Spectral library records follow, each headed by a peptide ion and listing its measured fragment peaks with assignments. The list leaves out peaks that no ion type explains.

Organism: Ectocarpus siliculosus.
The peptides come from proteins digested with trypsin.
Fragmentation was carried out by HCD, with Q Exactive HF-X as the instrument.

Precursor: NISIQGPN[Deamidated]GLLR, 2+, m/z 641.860
200.14:100 [a2]
228.13:51 [b2]
1055.59:43 [y10]
727.41:39 [y7]
297.16:38 [b3-H2O]
855.47:24 [y8]
458.31:20 [y4]
175.12:18 [y1]
315.17:14 [b3]
838.44:13 [y8-NH3]
968.56:12 [y9]
670.39:11 [y6]
101.07:9 [immonium Q]
410.24:8 [b4-H2O]
Assignment confidence: 98%

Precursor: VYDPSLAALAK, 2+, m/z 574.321
136.08:100 [immonium Y]
235.14:99 [a2]
86.10:82 [immonium L/I]
770.48:48 [y8]
129.10:28 [y1-H2O]
885.51:27 [y9]
385.74:25 [y8²⁺]
263.14:23 [b2]
84.08:22 [immonium K-NH3]
473.31:14 [y5]
378.17:13 [b3]
147.11:13 [y1]
279.10:12 [internal-YD]
402.27:11 [y4]
185.13:9 [internal-LA]
157.13:9 [internal-LA-CO]
185.09:8 [internal-PS]
673.43:8 [y7]
218.15:8 [y2]
130.09:8 [y1-NH3]
440.25:7 [internal-PSLAA]
201.12:7 [y2-NH3]
331.23:6 [y3]
553.34:6 [internal-PSLAAL]
Assignment confidence: 99%

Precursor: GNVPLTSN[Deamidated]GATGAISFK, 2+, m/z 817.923
172.07:100 [b2]
183.15:55 [internal-PL-CO]
682.86:52 [y14²⁺]
1154.57:45 [y12]
1364.71:38 [y14]
211.14:38 [internal-PL]
1053.52:28 [y11]
381.21:26 [y3]
851.46:21 [y9]
312.19:20 [internal-PLT]
673.85:18 [y14-H2O²⁺]
271.14:17 [b3]
966.49:16 [y10]
120.08:14 [immonium F]
129.10:14 [y1-H2O]
147.11:14 [y1]
294.18:13 [y2]
723.41:13 [y7]
155.05:12 [b2-NH3]
243.15:12 [a3]
514.25:12 [internal-PLTSN[Deamidated]]
1267.65:11 [y13]
622.36:9 [y6]
494.30:9 [y4]
368.20:7 [b4]
130.09:5 [y1-NH3]
197.13:5 [internal-VP]
173.09:5 [internal-AT]
794.45:5 [y8]
732.39:5 [y15²⁺]
351.17:5 [b4-NH3]
215.14:4 [internal-LT]
1136.56:4 [y12-H2O]
155.08:3 [internal-AT-H2O]
582.33:3 [b6]
Assignment confidence: 99%

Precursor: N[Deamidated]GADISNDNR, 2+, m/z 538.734
605.26:100 [y5]
173.06:50 [b2]
86.10:43 [immonium L/I]
359.12:41 [b4]
833.37:37 [y7]
289.16:37 [y2]
175.12:33 [y1]
718.35:32 [y6]
244.09:25 [b3]
518.23:15 [y4]
341.11:14 [b4-H2O]
201.12:14 [internal-IS]
145.06:12 [a2]
216.10:9 [a3]
444.21:7 [a5]
173.13:7 [internal-IS-CO]
226.08:6 [b3-H2O]
588.24:6 [y5-NH3]
904.41:6 [y8]
404.19:6 [y3]
229.12:5 [internal-DI]
112.09:5 [immonium R-NH3]
472.21:5 [b5]
187.07:4 [internal-AD]
129.07:4 [internal-GA]
159.08:4 [internal-AD-CO]
158.09:4 [y1-NH3]
Assignment confidence: 99%